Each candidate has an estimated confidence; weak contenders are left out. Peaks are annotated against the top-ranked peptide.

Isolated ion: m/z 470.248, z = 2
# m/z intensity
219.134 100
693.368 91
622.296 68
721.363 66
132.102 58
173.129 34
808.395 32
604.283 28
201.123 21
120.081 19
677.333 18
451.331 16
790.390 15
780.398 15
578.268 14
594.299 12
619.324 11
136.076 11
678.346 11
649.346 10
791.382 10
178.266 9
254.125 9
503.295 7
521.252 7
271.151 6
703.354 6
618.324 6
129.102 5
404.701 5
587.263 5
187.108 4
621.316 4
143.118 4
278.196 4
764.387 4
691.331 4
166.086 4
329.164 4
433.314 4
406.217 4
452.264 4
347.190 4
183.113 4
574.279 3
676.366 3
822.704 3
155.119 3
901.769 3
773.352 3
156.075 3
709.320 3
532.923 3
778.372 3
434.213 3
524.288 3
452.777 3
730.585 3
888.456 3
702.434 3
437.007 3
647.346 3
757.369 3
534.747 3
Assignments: 132.102 = y1+ +L | 219.134 = y2+ +S | 271.151 = b2+ +NR | 434.213 = b3+ +Y | 521.252 = b4+ +S | 622.296 = b5+ +T | 721.363 = b6+ +V | 808.395 = b7+ +S | 404.701 = b7++ | 201.123 = y2-H2O+ | 254.125 = b2-NH3+ | 604.283 = b5-H2O+ | 703.354 = b6-H2O+ | 790.390 = b7-H2O+ | 406.217 = a3+ | 594.299 = a5+ | 693.368 = a6+ | 780.398 = a7+ | 187.108 = internal VS | 136.076 = imm(Y)
Rank 1: NRYSTVSL (confident, 99%)
Mods: none
Elemental formula: C40H66N12O14
Monoisotopic mass: 938.4821 Da
Share of listed intensity explained: 67%
Cleavages seen: 6 of 7
Neutral mass: 938.481 Da

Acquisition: Species of origin: Homo sapiens. Cell lysis, HLA class I capture with W6/32 or HLA-DR capture with L243 on Protein A Sepharose, acetic acid elution, MWCO filtration, C18 StageTip desalting; nanoLC-MS/MS on in-house C18 columns, Orbitrap Elite (patients) or Fusion Lumos (cell lines). Experimental condition: clinical group: acute myeloid leukemia; extract: HLA-bound peptides (immunoprecipitation). No protease was added before measurement. MS/MS fragmentation: HCD.